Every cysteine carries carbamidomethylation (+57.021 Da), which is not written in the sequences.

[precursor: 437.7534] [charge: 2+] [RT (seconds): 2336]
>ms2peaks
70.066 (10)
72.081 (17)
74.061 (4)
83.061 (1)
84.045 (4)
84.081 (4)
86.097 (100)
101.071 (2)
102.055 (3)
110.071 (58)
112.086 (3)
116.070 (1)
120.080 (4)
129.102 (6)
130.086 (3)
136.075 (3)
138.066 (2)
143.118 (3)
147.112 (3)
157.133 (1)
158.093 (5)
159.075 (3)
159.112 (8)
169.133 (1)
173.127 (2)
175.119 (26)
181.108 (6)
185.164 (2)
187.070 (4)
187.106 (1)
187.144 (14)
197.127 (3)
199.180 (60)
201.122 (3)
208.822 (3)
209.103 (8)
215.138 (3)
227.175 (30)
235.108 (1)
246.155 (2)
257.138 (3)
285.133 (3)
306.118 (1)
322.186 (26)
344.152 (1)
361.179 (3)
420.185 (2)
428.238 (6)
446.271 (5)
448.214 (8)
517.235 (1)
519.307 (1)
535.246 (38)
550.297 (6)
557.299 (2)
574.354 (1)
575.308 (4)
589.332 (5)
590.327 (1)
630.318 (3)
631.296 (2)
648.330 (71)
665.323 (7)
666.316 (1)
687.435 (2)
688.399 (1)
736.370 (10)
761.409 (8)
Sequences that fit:
1. LLLSSGER (prob. 99%)
Modified residues: none; Elemental formula: C37H67N11O13; Calculated monoisotopic mass: 873.4920 Da; Mass error: +0.3 ppm; Bond coverage: 6 of 7; Organism: Amycolatopsis mediterranei; Neutral mass: 873.492 Da
What each peak is: 175.119 y1 | 361.179 y3 | 448.214 y4 | 535.246 y5 | 648.330 y6 | 761.409 y7 | 227.175 b2 | 158.093 y1-NH3 | 344.152 y3-NH3 | 517.235 y5-H2O | 630.318 y6-H2O | 199.180 a2 | 159.075 internal GE-CO | 173.127 internal LS-CO | 187.070 internal GE | 201.122 internal LS | 84.045 Imm-E-H2O | 86.097 Imm-L/I | 102.055 Imm-E | 112.086 Imm-R-NH3

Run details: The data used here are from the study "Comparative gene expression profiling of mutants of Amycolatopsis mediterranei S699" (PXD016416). The sample originates from Amycolatopsis mediterranei S699. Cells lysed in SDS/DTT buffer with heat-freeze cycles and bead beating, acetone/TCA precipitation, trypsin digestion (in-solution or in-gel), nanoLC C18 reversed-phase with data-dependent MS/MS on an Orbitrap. The sample: material: cells. Digest: trypsin. The peptides were measured on Q Exactive.